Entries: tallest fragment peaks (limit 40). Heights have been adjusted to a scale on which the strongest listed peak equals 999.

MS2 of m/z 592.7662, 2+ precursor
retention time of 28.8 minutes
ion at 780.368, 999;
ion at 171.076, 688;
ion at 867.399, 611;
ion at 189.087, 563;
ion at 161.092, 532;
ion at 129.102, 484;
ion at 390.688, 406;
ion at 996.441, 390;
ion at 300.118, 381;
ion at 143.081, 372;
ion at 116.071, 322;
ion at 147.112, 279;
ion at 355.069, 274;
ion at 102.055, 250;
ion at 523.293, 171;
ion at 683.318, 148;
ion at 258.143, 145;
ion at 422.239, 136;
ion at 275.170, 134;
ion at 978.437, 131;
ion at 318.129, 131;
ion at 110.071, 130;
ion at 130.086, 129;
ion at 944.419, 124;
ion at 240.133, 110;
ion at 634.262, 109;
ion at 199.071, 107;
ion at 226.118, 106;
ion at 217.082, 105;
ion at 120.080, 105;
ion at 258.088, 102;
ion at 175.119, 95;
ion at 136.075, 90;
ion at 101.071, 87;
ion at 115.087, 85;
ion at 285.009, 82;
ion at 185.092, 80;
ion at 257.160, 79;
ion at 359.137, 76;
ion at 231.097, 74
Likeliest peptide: STESPC[+57.0215]TFQK
Conf.: 99%
Error: -0.1 ppm | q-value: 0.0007
Assignments:
ion at 780.368, 999 <y6>;
ion at 171.076, 688 <b2-H2O>;
ion at 867.399, 611 <y7>;
ion at 189.087, 563 <b2>;
ion at 161.092, 532 <a2>;
ion at 129.102, 484 <y1-H2O>;
ion at 390.688, 406 <y6(2+)>;
ion at 996.441, 390 <y8>;
ion at 300.118, 381 <b3-H2O>;
ion at 143.081, 372 <n/a>;
ion at 116.071, 322 <n/a>;
ion at 147.112, 279 <y1>;
ion at 355.069, 274 <n/a>;
ion at 102.055, 250 <E immonium>;
ion at 523.293, 171 <n/a>;
ion at 683.318, 148 <y5>;
ion at 258.143, 145 <y2-NH3>;
ion at 422.239, 136 <y3>;
ion at 275.170, 134 <y2>;
ion at 978.437, 131 <y8-H2O>;
ion at 318.129, 131 <b3>;
ion at 110.071, 130 <n/a>;
ion at 130.086, 129 <y1-NH3>;
ion at 944.419, 124 <n/a>;
ion at 240.133, 110 <n/a>;
ion at 634.262, 109 <PC[+57.0215]TFQ internal>;
ion at 199.071, 107 <ES-H2O internal>;
ion at 226.118, 106 <n/a>;
ion at 217.082, 105 <ES internal>;
ion at 120.080, 105 <F immonium>;
ion at 258.088, 102 <PC[+57.0215] internal>;
ion at 175.119, 95 <n/a>;
ion at 136.075, 90 <n/a>;
ion at 101.071, 87 <Q immonium>;
ion at 115.087, 85 <n/a>;
ion at 285.009, 82 <n/a>;
ion at 185.092, 80 <SP internal>;
ion at 257.160, 79 <y2-H2O>;
ion at 359.137, 76 <PC[+57.0215]T internal>;
ion at 231.097, 74 <TE internal>

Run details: The study covers Mus musculus and Rattus norvegicus. Experimental condition: material: brain plasma membrane-enriched fraction; genotype: TRPC1 knockout; treatment: affinity purification with anti-TRPC1 antibodies (1A+1B); extract: solubilised in ComplexioLyte CL-91. Protein digestion was performed with trypsin.